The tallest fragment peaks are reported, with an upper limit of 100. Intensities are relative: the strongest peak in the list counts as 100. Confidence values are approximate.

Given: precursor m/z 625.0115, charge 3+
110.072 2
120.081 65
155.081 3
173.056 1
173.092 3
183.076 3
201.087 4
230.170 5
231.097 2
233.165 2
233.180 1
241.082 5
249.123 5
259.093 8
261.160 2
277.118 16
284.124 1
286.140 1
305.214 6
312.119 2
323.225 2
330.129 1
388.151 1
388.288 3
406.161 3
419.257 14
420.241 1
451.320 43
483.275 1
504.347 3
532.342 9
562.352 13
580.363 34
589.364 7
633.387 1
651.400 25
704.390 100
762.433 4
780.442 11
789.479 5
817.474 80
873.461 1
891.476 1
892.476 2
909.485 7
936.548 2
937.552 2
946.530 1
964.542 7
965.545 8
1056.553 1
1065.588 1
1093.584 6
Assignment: [TMTpro]-NIGDLFEEAEK[TMTpro]
Confidence: 99%
Modifications: a TMTpro tag on the N-terminus and a TMTpro tag on K11; Monoisotopic mass: 1872.0126 Da; Mass error: +0.0 ppm; Intensity explained: 94%; Bond coverage: 10 of 10; Observed mass: 1872.013 Da; Order not fixed by the main ion series: none
Peaks accounted for:
451.32 y1+
580.36 y2+
651.40 y3+
780.44 y4+
909.49 y5+
1056.55 y6+
419.26 b1+
532.34 b2+
589.36 b3+
704.39 b4+
817.47 b5+
964.54 b6+
1093.58 b7+
562.35 y2-H2O+
633.39 y3-H2O+
762.43 y4-H2O+
891.48 y5-H2O+
946.53 b6-H2O+
504.35 a2+
789.48 a5+
936.55 a6+
1065.59 a7+
173.06 int GD
173.09 int EA-CO
183.08 int EA-H2O
201.09 int EA
231.10 int EE-CO
233.17 int LF-CO
241.08 int EE-H2O
249.12 int FE-CO
259.09 int EE
261.16 int LF
277.12 int FE
286.14 int IGD
312.12 int EEA-H2O
330.13 int EEA
388.15 int FEE-H2O
406.16 int FEE
120.08 F immonium
305.21 cleaved tag

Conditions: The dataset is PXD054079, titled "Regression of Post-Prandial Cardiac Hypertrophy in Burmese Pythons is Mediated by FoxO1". The sample under study is from Python bivittatus. Conditions of this sample: material: heart ventricle tissue; mixed: pooled feeding timepoints (TMT multiplex). Cleavage enzyme: trypsin. Spectra were acquired on Q Exactive HF-X. These are deconvoluted peaks, so an ion of higher charge, the precursor included, can appear at its 1+ m/z.